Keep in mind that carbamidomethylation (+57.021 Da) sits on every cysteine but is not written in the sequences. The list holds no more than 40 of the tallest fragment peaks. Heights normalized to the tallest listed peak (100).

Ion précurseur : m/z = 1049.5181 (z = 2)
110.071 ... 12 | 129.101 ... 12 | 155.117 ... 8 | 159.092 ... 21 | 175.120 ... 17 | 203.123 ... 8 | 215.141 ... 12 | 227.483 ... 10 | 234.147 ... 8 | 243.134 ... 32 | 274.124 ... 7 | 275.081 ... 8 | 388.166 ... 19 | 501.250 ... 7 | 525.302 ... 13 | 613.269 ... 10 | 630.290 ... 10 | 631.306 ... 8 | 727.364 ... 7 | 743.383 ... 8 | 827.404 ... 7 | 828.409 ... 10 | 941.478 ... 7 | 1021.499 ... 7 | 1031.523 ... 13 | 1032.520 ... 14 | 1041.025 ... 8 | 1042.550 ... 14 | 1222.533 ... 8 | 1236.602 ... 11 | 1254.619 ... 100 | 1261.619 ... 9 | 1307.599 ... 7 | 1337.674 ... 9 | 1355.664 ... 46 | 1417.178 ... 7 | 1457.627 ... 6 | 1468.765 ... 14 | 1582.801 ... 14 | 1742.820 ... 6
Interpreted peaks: y4 525.302 | y6 727.364 | y7 828.409 | y9 1042.550 | y11 1254.619 | y12 1355.664 | y13 1468.765 | y14 1582.801 | y15 1742.820 | b2 243.134 | b5 630.290 | b6 743.383 | b8 941.478 | y1-H2O 129.101 | y11-H2O 1236.602 | y12-H2O 1337.674 | b5-NH3 613.269 | b7-NH3 827.404 | a2 215.141 | precursor-NH3++ 1041.025 | IC internal 274.124 | CN internal 275.081 | ICN internal 388.166 | ICNL internal 501.250
Candidate: LEICNLTPDTLTSDSYKK, probability 0.99
Modified residues: only the fixed ones | Precursor mass error: -4.0 ppm | Matched intensity: 71% | Backbone bonds with an ion: 11 of 17 | Protein's organism: Bos taurus | Neutral mass: 2097.022 Da | Order not fixed by the main ion series: L1-E2, T10-L11, S13-D14, S15-K18

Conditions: The material is from Bos taurus. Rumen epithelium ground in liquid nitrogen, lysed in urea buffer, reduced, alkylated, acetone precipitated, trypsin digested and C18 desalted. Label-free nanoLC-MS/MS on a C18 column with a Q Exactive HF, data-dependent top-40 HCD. Recorded for this sample: strain: Holstein; material: rumen epithelium. Protein digestion was performed with trypsin. Acquisition: HCD on Q Exactive HF.